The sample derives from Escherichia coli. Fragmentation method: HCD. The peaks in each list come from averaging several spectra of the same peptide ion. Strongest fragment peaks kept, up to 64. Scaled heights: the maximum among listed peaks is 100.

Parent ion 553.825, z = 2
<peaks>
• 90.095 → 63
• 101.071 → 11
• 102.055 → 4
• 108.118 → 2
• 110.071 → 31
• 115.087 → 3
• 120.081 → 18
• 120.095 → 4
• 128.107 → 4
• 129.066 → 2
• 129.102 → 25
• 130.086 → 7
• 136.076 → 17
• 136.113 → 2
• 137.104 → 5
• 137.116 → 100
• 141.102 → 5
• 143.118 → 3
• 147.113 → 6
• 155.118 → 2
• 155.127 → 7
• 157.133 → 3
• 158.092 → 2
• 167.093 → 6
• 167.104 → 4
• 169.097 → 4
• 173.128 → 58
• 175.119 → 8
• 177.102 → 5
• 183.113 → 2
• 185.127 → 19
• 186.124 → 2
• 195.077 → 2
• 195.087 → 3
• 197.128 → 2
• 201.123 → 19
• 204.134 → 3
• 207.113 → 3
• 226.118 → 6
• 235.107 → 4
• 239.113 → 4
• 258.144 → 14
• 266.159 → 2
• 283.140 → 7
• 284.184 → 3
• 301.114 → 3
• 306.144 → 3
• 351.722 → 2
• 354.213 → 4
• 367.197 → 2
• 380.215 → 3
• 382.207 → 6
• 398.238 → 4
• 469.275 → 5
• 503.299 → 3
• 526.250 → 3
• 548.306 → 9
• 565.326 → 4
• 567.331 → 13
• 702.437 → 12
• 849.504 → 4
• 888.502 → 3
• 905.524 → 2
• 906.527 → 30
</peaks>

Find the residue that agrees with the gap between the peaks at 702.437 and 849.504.
Observed 147.067, residue mass 147.068, matched to phenylalanine (F).

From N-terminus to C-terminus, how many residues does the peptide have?
11 residues in total.

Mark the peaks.
120.081 = Imm-F, 173.128 = a2, 183.113 = b2-H2O, 185.127 = y1, 201.123 = b2, 226.118 = internal PAG, 258.144 = b3, 283.140 = internal PAGG, 351.722 = y7++, 382.207 = internal PAGGV, 398.238 = y4, 469.275 = y5, 503.299 = y10++, 702.437 = y7, 849.504 = y8, 906.527 = y9

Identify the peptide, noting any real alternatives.
  TVGFK[Label:13C(6)15N(2)]PAGGVR[Label:13C(6)15N(4)] (almost certain, 99%)

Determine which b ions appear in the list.
b2 and b3.